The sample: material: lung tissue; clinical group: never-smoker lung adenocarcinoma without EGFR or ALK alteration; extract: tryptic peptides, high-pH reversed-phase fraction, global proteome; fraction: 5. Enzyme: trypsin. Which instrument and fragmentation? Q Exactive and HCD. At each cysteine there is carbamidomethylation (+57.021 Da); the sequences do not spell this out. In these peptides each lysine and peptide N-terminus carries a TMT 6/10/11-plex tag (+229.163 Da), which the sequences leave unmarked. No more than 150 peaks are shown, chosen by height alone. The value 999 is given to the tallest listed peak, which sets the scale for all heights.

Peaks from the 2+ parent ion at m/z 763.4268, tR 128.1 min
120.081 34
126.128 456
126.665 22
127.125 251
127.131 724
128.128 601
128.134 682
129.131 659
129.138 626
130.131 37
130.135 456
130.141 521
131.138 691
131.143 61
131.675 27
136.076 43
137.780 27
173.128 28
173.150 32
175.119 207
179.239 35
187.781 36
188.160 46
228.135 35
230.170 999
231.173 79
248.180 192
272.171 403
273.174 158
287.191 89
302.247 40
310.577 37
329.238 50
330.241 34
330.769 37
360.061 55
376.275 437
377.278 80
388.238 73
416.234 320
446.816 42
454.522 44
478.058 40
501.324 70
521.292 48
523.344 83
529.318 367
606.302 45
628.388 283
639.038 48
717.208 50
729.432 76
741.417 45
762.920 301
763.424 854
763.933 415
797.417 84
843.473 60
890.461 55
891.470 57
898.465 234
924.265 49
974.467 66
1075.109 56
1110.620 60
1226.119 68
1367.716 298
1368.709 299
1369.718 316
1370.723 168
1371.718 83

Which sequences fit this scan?
GELVTNCFK - 99%

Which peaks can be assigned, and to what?
230.170,intact tag
763.424,parent++
127.131,reporter ion
131.138,reporter ion
128.134,reporter ion
129.131,reporter ion
129.138,reporter ion
128.128,reporter ion
130.141,reporter ion
126.128,reporter ion
130.135,reporter ion
376.275,y1
763.933,parent++ isotope
529.318,b3
416.234,b2
628.388,b4
127.125,reporter ion
898.465,y5
287.191,b1
797.417,y4
523.344,y2
377.278,y1 isotope
231.173,intact tag isotope
729.432,b5
388.238,a2
501.324,a3
131.143,reporter ion
1110.620,y7
843.473,b6
130.131,reporter ion
120.081,imm F

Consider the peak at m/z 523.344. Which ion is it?
That's y2 at m/z 523.344, in other words the last 2 residues (FK), charge 1+.